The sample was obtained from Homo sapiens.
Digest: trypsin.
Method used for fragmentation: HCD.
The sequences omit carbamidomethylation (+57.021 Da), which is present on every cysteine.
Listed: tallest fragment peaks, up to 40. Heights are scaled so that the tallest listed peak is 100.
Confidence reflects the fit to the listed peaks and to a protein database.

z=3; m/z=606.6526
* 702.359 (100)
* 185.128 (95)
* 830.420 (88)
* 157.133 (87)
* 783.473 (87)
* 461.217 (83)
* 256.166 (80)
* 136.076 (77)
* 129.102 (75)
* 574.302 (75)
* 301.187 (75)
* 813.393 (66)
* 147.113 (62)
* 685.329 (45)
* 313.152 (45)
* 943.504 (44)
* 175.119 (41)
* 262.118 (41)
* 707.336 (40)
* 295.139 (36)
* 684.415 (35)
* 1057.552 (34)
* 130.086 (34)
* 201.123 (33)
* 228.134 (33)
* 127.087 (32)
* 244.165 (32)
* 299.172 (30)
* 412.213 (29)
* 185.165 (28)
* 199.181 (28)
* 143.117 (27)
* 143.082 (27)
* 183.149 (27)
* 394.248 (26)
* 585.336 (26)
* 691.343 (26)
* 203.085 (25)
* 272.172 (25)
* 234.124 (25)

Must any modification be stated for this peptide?
No reportable modification.

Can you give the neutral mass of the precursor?
1816.936 Da = 3 × (m/z − 1.00728).

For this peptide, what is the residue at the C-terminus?
Lysine, K.

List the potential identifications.
LAAMLNFNLQQLCGPK (99%)

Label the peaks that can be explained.
147.113: y1 +K
244.165: y2 +P
301.187: y3 +G
461.217: y4 +C
574.302: y5 +L
702.359: y6 +Q
830.420: y7 +Q
943.504: y8 +L
1057.552: y9 +N
185.128: b2 +LA
256.166: b3 +A
129.102: y1-H2O
130.086: y1-NH3
685.329: y6-NH3
813.393: y7-NH3
157.133: a2
143.082: int(AA)
203.085: int(AM)
228.134: int(LN)
234.124: int(NF-CO)
262.118: int(NF)

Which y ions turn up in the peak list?
y1, y2, y3, y4, y5, y6, y7, y8 and y9.